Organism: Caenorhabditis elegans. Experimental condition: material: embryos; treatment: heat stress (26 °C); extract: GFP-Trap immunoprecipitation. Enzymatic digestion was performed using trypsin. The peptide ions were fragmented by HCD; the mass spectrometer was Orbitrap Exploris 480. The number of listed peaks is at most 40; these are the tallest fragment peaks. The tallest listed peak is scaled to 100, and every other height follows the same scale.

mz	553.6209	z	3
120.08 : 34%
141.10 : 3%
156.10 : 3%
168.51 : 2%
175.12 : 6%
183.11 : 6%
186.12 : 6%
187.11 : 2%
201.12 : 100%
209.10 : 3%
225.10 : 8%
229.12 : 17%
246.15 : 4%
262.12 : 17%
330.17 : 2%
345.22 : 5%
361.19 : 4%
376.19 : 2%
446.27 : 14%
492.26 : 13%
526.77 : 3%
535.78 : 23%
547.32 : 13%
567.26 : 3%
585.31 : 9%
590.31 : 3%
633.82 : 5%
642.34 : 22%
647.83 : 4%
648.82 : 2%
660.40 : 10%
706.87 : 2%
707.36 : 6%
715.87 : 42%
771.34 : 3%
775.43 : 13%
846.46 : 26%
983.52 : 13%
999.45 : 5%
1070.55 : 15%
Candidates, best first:
* DLFNVSHADITTVAR (near certain, 99%)
PTMs: none | Formula: C72H115N21O24 | Precursor error: -0.9 ppm | Share of listed intensity explained: 92% | Backbone bonds with an ion: 13 of 14 | Neutral mass: 1657.841 Da | Residues the ladder does not order: D1-L2
Ions assigned: 201.12 (a2); 715.87 (y13 2+); 120.08 (immonium F); 846.46 (y8); 535.78 (y10 2+); 642.34 (y12 2+); 229.12 (b2); 262.12 (int. FN); 1070.55 (y10); 446.27 (y4); 547.32 (y5); 983.52 (y9); 775.43 (y7); 492.26 (y9 2+); 660.40 (y6); 585.31 (y11 2+); 225.10 (int. SH); 175.12 (y1); 999.45 (b9); 633.82 (y12-NH3 2+); 345.22 (y3); 361.19 (int. FNV); 246.15 (y2); 526.77 (y10-H2O 2+); 209.10 (int. HA); 187.11 (int. VS); 376.19 (b3); 648.82 (b12-H2O 2+); 706.87 (y13-H2O 2+)